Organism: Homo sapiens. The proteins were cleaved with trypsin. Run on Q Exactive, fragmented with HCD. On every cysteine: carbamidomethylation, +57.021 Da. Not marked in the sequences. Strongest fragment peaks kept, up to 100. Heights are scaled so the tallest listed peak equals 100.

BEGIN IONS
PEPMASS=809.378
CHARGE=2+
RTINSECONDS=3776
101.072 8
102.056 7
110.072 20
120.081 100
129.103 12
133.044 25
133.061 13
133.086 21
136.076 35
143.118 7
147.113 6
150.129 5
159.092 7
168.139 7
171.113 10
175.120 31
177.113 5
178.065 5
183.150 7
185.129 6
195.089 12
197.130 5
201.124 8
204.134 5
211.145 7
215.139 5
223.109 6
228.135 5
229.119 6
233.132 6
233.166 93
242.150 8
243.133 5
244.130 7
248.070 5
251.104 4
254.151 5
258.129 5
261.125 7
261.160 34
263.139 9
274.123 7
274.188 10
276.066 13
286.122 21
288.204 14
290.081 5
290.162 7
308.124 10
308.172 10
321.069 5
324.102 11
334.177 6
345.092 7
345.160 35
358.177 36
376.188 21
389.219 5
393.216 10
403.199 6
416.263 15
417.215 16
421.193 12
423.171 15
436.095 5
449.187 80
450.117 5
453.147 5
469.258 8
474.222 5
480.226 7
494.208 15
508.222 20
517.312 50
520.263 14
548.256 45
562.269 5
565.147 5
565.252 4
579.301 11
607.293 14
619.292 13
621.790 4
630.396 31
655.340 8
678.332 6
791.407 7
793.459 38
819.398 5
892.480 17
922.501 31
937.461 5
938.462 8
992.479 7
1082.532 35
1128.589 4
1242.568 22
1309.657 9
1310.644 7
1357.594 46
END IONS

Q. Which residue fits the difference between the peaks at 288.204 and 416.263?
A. Between the peaks lies a gap of 128.059, matching glutamine (Q), for which the residue mass is 128.059.

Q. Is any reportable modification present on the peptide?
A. No, there is none to report.

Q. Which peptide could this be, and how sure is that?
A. FLDCCEYITQLR
Certainty: confident

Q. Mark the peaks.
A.
120.081	Imm-F
233.166	a2
517.312	y4
1357.594	y10
793.459	y6
358.177	b3-H2O
136.076	Imm-Y
1082.532	y8
261.160	b2
630.396	y5
922.501	y7
175.120	y1
133.044	Imm-C(cam)
1242.568	y9
376.188	b3
416.263	y3
288.204	y2
276.066	internal DC
242.150	internal QL
201.124	internal LD-CO
101.072	Imm-Q
102.056	Imm-E
229.119	internal LD
436.095	internal DCC
290.081	internal CE
321.069	internal CC
248.070	internal DC-CO
197.130	internal IT-H2O
215.139	internal IT
453.147	internal CEY
621.790	y9²⁺

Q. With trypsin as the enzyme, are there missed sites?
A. None were missed.

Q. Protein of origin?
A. Complement C3 (C3, Q2UVX4, Bos taurus), residues 722 to 733.

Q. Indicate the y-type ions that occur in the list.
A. y1, y2, y3, y4, y5, y6, y7, y8, y9 and y10.

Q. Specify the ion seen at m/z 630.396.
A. The signal at m/z 630.396 corresponds to y5, namely the last 5 residues (ITQLR), charge 1+.